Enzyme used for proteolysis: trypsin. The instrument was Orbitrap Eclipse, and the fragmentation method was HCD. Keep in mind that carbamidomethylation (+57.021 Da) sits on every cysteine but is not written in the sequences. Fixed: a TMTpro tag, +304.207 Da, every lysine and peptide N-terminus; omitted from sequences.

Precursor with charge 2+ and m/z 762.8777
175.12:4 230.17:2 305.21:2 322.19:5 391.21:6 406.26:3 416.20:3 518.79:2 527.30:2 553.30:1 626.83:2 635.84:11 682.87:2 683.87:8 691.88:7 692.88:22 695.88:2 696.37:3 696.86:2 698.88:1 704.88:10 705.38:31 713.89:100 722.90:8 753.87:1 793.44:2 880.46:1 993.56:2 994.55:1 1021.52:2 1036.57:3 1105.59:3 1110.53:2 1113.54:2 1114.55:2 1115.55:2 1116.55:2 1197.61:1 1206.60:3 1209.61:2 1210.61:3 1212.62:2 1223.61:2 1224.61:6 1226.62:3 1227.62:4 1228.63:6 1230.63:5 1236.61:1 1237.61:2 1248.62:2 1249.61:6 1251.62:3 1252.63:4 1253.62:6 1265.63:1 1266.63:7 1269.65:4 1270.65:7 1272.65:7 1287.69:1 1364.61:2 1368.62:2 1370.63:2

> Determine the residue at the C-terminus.
Arginine (R)

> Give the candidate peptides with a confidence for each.
1. TGTTQSRS[+79.9663]FR (0.99)

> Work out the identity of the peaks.
ion	m/z
y1	175.12
y2	322.19
b1	406.26
b5	793.44
b6	880.46
b7	1036.57
b7++	518.79
y3-H3PO4	391.21
y9-H3PO4	1021.52
b8-H3PO4	1105.59
b8-H3PO4++	553.30
b9-H3PO4++	626.83
p-H3PO4++	713.89
p-H2O++	753.87
tag ion	305.21